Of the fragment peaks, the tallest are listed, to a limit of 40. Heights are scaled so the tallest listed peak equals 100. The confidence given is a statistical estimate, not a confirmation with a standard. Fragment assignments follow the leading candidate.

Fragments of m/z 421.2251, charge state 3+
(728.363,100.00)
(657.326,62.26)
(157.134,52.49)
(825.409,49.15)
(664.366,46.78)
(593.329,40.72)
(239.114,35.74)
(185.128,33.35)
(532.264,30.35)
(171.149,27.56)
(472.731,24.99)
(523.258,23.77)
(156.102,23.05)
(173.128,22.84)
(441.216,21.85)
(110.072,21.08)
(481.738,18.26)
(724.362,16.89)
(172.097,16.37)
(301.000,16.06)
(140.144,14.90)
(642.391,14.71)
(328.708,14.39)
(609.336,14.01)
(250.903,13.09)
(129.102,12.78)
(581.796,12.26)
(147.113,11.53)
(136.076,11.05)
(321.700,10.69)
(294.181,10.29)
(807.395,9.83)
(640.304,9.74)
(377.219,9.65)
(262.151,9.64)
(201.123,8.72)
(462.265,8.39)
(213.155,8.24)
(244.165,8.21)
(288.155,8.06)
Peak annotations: 262.151 y2 +SR, 462.265 y3 +K[Lactyl], 609.336 y4 +F, 724.362 y5 +D, 825.409 y6 +T, 481.738 y7++ +H, 532.264 y8++ +T, 581.796 y9++ +V, 807.395 y6-H2O, 472.731 y7-H2O++, 523.258 y8-H2O++, 171.149 a2, 110.072 immonium H
ID: VVTHTDFK[Lactyl]SR
ID confidence: 0.90
Calculated monoisotopic mass: 1260.6462 Da
Intensity explained: 29%
Source protein: Trifunctional purine biosynthetic protein adenosine-3 (LOC113209951, A0A9C6U940)
Protein positions: 870-879
Observed mass: 1260.653 Da

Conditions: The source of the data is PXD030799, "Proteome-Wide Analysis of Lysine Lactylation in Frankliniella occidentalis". The sample was prepared from Frankliniella sp. BIOUG14947-G11. Recorded for this sample: material: whole insect; extract: anti-lactyllysine immunoaffinity enrichment. enzyme=trypsin. Fragment spectra were generated by HCD and measured on Q Exactive HF.